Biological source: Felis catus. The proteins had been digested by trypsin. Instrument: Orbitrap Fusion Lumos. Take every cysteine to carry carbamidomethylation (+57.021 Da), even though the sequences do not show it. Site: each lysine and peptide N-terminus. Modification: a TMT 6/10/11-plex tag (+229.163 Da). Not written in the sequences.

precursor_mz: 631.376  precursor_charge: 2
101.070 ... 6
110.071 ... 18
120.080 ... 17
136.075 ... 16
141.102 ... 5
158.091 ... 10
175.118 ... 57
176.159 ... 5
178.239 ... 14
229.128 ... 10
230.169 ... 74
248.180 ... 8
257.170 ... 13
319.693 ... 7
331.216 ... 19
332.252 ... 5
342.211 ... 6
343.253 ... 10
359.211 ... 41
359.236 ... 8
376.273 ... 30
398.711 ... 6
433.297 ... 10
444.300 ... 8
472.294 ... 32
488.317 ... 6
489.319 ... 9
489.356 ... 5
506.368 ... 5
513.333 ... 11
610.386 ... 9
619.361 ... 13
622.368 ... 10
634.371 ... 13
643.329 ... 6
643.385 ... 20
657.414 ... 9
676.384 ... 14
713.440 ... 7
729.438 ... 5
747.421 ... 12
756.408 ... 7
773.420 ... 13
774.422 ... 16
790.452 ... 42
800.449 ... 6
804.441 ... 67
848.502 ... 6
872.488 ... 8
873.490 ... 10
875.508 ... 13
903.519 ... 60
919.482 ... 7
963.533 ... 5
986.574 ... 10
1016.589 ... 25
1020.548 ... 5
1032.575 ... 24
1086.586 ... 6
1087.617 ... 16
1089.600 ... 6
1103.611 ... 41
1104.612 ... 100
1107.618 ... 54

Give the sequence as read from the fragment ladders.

The 2+ precursor at m/z 631.376 corresponds to a neutral mass of 1260.737 Da.

y ions in order from the C-terminus, measured from water plus a proton (19.018):
y1 175.118: +156.100 = R
y3 359.236: +184.118 = a gap consistent with A + L/I
y? 643.385: +284.149 = a gap consistent with Q + R
y? 790.452: +147.067 = F
Mass difference, last y ion to MH+: 471.29 = a gap consistent with E + L/I, after taking off the terminal +229.16

b series, read from the N-terminus, starting from a proton (1.007):
b1 359.211: +358.204 = E with the terminal +229.16
b2 472.294: +113.083 = L/I
b3 619.361: +147.067 = F
b4 676.384: +57.023 = G
b5 747.421: +71.037 = A
b6 804.441: +57.020 = G
b8 1016.589: +212.148 = a gap consistent with L/I + V
Taking water and the last b ion from MH+ leaves 227.15 = a gap consistent with A + R, or L/I + N, or Q + V

From b 804.441, y 359.236 and the neutral mass: 99.07 = V
From b 1016.589, y 359.236 and the neutral mass: 113.07 = L/I
From b 1016.589, y 175.118 and the neutral mass: 71.04 = A

The spectrum matches ELFGAGVLAR, whose calculated mass is 1260.739 Da. Caveat: nothing in these steps tells L from I.

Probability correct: 0.99
Annotation: 120.080 [immonium F], 158.091 [y1-NH3], 175.118 [y1], 229.128 [y2-NH3], 230.169 [tag ion], 331.216 [a1], 342.211 [y3-NH3], 359.211 [b1], 359.236 [y3], 444.300 [a2], 472.294 [b2], 619.361 [b3], 622.368 [precursor-H2O²⁺], 643.385 [y7], 676.384 [b4], 747.421 [b5], 773.420 [y8-NH3], 790.452 [y8], 804.441 [b6], 1016.589 [b8]